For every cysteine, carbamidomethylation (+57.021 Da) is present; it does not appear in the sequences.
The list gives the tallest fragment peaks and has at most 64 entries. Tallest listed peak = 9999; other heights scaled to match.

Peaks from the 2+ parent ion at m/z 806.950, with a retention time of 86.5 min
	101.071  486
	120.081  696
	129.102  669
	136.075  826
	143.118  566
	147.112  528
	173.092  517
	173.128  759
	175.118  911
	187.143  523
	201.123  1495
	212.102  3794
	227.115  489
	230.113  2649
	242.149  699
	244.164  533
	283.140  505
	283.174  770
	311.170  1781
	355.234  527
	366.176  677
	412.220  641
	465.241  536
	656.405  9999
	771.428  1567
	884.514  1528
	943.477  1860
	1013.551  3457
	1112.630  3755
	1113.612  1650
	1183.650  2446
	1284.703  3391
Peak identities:
101.071 → a2
173.092 → int AT
173.128 → int TV-CO
175.118 → y1
201.123 → int TV
212.102 → b3-H2O
230.113 → b3
311.170 → b4-H2O
412.220 → b5-H2O
656.405 → y6
771.428 → y7
884.514 → y8
1013.551 → y9
1112.630 → y10
1183.650 → y11
1284.703 → y12
Candidate sequences:
  GATVTAVEIDPLLASR, 99%
Theoretical neutral mass: 1611.8832 Da | Explained intensity: 76% | Bonds covered: 9 of 15 | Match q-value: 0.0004 | Measured neutral mass: 1611.885 Da | Residues whose order the peaks leave open: G1-T3, P11-S15

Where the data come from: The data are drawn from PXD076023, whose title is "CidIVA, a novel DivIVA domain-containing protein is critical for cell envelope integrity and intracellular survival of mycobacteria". Recorded for this sample: organism: Mycobacterium smegmatis; material: cell lysate immunoprecipitate; treatment: anti-FLAG pull-down; time: 12 h growth. The protease here was trypsin. Fragmentation: HCD; instrument: orbitrap.